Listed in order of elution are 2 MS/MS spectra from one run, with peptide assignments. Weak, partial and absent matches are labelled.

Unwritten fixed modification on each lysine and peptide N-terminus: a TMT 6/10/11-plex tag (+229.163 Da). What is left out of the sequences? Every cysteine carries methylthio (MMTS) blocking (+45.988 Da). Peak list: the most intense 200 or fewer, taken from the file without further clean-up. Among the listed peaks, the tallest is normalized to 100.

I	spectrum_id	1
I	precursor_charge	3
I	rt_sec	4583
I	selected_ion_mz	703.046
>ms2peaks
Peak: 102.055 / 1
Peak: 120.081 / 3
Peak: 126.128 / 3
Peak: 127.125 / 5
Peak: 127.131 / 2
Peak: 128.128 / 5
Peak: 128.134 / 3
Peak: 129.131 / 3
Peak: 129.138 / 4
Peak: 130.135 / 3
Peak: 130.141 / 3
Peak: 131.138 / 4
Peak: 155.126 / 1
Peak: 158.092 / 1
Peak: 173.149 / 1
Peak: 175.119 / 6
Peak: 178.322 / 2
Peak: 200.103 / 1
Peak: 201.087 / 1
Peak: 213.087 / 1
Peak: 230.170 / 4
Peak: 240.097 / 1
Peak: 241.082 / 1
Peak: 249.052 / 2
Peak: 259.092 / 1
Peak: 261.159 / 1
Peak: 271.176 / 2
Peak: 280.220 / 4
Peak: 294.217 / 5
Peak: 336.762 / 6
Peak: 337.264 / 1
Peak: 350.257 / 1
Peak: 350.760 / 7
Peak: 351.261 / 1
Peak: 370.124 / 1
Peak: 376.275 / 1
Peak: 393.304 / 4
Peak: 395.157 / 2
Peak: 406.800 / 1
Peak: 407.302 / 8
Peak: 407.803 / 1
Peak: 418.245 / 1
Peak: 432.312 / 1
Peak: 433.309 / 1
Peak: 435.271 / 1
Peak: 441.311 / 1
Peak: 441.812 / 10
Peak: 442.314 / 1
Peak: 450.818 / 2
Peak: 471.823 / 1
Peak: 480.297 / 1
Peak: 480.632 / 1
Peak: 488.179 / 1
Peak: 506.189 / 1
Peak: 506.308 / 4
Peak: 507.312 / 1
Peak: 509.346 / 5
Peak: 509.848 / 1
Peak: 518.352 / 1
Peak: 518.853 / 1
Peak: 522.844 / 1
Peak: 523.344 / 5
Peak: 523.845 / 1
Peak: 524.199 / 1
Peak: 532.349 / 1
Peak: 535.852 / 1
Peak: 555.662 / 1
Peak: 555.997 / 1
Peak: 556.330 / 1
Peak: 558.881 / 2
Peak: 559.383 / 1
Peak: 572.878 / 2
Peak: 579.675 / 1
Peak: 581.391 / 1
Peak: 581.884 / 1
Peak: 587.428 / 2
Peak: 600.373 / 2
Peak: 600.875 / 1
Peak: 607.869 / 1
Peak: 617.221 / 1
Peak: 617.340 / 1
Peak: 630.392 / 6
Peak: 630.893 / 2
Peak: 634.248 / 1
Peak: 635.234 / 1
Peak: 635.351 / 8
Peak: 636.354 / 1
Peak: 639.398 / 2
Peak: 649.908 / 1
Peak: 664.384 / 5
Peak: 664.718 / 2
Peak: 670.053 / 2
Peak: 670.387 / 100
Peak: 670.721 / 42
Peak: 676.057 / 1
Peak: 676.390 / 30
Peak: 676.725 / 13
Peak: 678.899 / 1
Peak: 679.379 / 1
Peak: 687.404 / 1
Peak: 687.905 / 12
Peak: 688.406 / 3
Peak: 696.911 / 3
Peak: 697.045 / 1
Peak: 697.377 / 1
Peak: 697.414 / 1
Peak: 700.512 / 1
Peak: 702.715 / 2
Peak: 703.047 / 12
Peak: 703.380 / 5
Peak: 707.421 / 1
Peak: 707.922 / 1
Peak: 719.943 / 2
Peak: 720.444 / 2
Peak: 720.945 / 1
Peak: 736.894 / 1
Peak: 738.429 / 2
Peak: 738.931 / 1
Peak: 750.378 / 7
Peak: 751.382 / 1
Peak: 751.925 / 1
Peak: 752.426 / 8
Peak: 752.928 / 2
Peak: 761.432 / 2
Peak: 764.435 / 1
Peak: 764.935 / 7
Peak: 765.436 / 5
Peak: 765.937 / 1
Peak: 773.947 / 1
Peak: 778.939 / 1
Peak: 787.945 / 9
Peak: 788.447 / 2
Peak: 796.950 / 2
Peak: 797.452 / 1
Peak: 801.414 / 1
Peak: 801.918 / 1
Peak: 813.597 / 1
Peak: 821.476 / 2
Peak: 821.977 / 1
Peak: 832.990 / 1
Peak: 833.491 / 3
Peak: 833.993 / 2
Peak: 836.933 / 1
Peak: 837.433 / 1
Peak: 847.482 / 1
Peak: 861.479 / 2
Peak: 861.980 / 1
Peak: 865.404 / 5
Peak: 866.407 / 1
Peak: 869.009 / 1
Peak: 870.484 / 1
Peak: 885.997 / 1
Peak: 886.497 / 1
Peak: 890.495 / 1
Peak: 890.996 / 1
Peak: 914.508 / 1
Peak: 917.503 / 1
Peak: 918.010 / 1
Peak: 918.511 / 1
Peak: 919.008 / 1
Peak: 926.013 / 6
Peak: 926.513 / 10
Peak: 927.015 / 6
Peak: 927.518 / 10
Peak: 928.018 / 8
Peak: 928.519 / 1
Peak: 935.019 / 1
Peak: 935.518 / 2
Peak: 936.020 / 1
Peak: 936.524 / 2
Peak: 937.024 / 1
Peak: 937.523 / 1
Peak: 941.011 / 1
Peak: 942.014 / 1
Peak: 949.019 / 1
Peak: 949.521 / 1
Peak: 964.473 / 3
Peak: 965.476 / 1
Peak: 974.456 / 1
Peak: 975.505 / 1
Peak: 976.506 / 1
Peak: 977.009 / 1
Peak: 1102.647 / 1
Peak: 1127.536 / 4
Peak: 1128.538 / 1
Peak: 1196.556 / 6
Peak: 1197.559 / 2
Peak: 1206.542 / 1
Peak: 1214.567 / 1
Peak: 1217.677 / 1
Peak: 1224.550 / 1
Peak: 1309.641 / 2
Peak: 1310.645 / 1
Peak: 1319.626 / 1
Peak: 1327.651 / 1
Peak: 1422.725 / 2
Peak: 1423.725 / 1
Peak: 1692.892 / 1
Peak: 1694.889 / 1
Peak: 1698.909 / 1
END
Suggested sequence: KLLS[+79.9663]YVDDEAFIR, probability 99%
PTMs: phosphorylation on S4 | Elemental formula: C88[13C]8H154N19[15N]2O29P | Calculated monoisotopic mass: 2106.1168 Da
Fragment ions: 102.06 imm(E), 120.08 imm(F), 126.13 tag reporter, 127.13 tag reporter, 127.13 tag reporter, 128.13 tag reporter, 128.13 tag reporter, 129.13 tag reporter, 129.14 tag reporter, 130.14 tag reporter, 130.14 tag reporter, 131.14 tag reporter, 158.09 y1-NH3, 175.12 y1, 201.09 int. EA, 230.17 cleaved tag, 261.16 int. FI, 271.18 y2-NH3, 294.22 b1²⁺, 350.76 b2²⁺, 351.26 b2²⁺ M+1, 407.30 b3²⁺, 407.80 b3²⁺ M+1, 418.25 y3-NH3, 435.27 y3, 441.81 b4-H3PO4²⁺, 442.31 b4-H3PO4²⁺ M+1, 506.31 y4, 507.31 y4 M+1, 523.34 b5-H3PO4²⁺, 523.85 b5-H3PO4²⁺ M+1, 572.88 b6-H3PO4²⁺, 587.43 b1, 617.34 y5-H2O, 630.39 b7-H3PO4²⁺, 630.89 b7-H3PO4²⁺ M+1, 635.35 y5, 636.35 y5 M+1, 670.39 prec-H3PO4³⁺, 670.72 prec-H3PO4³⁺ M+1, 679.38 b7²⁺, 687.91 b8-H3PO4²⁺, 688.41 b8-H3PO4²⁺ M+1, 697.05 prec-H2O³⁺, 697.38 prec-H2O³⁺ M+1, 700.51 b2, 703.05 prec³⁺, 703.38 prec³⁺ M+1, 736.89 b8²⁺, 750.38 y6, 751.38 y6 M+1, 752.43 b9-H3PO4²⁺, 752.93 b9-H3PO4²⁺ M+1, 787.95 b10-H3PO4²⁺, 788.45 b10-H3PO4²⁺ M+1, 801.41 b9²⁺, 801.92 b9²⁺ M+1, 813.60 b3, 836.93 b10²⁺, 837.43 b10²⁺ M+1, 861.48 b11-H3PO4²⁺, 861.98 b11-H3PO4²⁺ M+1, 865.40 y7, 866.41 y7 M+1, 964.47 y8, 965.48 y8 M+1, 1127.54 y9, 1128.54 y9 M+1, 1196.56 y10-H3PO4, 1197.56 y10-H3PO4 M+1, 1309.64 y11-H3PO4, 1310.65 y11-H3PO4 M+1, 1422.73 y12-H3PO4, 1423.73 y12-H3PO4 M+1

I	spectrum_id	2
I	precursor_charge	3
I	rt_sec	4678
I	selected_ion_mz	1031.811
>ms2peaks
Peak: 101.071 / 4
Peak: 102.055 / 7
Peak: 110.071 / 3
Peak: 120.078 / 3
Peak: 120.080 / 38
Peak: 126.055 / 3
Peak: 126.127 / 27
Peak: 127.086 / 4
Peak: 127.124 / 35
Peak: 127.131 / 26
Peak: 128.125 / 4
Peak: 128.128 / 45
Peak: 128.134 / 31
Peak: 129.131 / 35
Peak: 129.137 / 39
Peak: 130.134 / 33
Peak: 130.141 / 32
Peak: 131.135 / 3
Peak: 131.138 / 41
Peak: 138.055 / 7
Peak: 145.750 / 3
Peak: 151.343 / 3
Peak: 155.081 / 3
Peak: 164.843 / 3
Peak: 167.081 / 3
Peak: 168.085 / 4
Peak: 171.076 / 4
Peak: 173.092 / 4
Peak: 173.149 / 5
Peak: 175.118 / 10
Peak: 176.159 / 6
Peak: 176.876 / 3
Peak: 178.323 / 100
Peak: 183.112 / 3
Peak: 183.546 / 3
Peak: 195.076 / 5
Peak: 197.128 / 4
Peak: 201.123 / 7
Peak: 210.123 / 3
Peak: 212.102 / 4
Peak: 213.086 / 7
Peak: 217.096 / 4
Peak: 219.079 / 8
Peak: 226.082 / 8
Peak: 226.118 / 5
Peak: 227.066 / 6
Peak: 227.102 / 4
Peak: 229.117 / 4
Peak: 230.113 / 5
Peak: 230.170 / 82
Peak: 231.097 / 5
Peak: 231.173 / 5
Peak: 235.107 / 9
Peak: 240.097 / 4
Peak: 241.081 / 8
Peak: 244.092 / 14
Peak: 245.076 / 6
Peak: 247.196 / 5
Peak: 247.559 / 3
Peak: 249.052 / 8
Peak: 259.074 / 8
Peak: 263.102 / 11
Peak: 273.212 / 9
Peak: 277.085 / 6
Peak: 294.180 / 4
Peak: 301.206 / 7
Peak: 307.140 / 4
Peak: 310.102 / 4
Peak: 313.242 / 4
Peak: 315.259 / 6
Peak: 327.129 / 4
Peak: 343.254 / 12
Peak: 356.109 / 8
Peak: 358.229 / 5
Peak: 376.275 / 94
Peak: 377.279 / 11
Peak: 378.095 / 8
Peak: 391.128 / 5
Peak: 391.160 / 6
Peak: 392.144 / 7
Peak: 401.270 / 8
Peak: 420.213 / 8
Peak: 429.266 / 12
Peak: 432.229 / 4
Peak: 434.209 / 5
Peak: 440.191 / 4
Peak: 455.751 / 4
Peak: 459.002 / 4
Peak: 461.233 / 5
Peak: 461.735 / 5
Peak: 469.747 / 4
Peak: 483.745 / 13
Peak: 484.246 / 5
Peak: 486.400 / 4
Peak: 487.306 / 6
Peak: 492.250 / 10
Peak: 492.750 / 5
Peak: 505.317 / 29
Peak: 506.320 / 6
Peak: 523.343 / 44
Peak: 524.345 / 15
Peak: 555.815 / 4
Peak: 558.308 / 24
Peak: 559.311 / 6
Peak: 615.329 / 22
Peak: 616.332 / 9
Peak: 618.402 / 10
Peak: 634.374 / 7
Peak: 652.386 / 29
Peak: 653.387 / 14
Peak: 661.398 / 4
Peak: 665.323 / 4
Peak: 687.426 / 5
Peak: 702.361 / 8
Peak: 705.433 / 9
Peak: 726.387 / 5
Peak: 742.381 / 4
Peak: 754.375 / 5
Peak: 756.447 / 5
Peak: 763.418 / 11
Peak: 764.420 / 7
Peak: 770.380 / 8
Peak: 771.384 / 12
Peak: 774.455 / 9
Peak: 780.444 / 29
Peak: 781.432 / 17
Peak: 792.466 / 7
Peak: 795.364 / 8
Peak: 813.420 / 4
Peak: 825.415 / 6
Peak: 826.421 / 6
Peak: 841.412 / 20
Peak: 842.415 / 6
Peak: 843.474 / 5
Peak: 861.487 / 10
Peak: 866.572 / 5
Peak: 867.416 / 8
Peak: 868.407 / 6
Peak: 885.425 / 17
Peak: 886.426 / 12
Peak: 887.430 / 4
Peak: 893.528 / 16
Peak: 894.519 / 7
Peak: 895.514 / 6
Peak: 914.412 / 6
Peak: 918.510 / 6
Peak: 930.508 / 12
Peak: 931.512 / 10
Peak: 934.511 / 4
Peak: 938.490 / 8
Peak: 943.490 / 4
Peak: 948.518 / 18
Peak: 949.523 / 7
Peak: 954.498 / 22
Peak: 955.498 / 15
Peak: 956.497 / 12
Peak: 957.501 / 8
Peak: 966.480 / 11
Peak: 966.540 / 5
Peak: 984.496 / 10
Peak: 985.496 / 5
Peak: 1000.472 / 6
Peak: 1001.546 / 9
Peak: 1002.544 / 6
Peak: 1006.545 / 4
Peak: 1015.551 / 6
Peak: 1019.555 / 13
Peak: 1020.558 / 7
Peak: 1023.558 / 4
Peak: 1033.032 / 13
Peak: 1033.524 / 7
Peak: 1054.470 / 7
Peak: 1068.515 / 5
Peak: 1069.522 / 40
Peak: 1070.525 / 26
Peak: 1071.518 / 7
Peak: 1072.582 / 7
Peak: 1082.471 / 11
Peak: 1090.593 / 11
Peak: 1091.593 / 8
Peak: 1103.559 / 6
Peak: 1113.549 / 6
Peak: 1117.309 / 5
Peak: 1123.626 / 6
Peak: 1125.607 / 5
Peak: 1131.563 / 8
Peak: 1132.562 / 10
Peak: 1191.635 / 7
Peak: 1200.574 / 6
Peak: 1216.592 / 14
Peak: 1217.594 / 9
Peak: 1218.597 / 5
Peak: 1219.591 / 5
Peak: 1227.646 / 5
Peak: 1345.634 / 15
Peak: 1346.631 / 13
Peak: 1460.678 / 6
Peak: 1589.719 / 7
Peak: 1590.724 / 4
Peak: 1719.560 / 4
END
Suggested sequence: LCYVALDFEQEM[+15.9949]ATAASS[+79.9663]SSLEK, probability 70%; alternatively LCYVALDFEQEM[+15.9949]ATAAS[+79.9663]SSSLEK, probability 15%; alternatively LCYVALDFEQEM[+15.9949]ATAASSS[+79.9663]SLEK, probability 10%
The peaks do not settle the modification site.
Fragment ions (best match): 101.07 imm(Q), 102.06 imm(E), 120.08 imm(F), 126.13 tag reporter, 127.12 tag reporter, 127.13 tag reporter, 128.13 tag reporter, 128.13 tag reporter, 128.13 tag reporter, 129.13 tag reporter, 129.14 tag reporter, 130.13 tag reporter, 130.14 tag reporter, 131.14 tag reporter, 131.14 tag reporter, 212.10 int. AAS-H2O, 230.11 int. AAS, 230.17 cleaved tag, 231.17 cleaved tag M+1, 315.26 a1, 343.25 b1, 376.28 y1, 377.28 y1 M+1, 392.14 int. DFE, 487.31 y2-H2O, 492.25 b2, 505.32 y2, 506.32 y2 M+1, 618.40 y3, 687.43 y4-H2O, 705.43 y4, 726.39 a4, 754.38 b4, 774.46 y5-H2O, 792.47 y5, 825.42 b5, 826.42 b5 M+1, 861.49 y6-H3PO4, 948.52 y7-H3PO4, 949.52 y7-H3PO4 M+1, 1019.56 y8-H3PO4, 1020.56 y8-H3PO4 M+1, 1090.59 y9-H3PO4, 1091.59 y9-H3PO4 M+1, 1191.64 y10-H3PO4

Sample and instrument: organism=Mus musculus. Tissue proteins extracted, trypsin digested, TMT 10-plex labeled and pooled; acetyl-lysine immunoaffinity enrichment, then TiO2 phosphopeptide enrichment of flow-through; 2D nanoLC-MS/MS on Dionex UltiMate 3000 with Orbitrap Fusion Lumos, MS2 quantification. Recorded for this sample: strain: C57BL/6J; material: quadriceps muscle; extract: TiO2 phosphopeptide enrichment (acetyl-lysine flow-through); sex: female; mixed groups: young, aged, aged + Corylin, pooled reference. The digesting enzyme was trypsin. The data come from Orbitrap Fusion Lumos.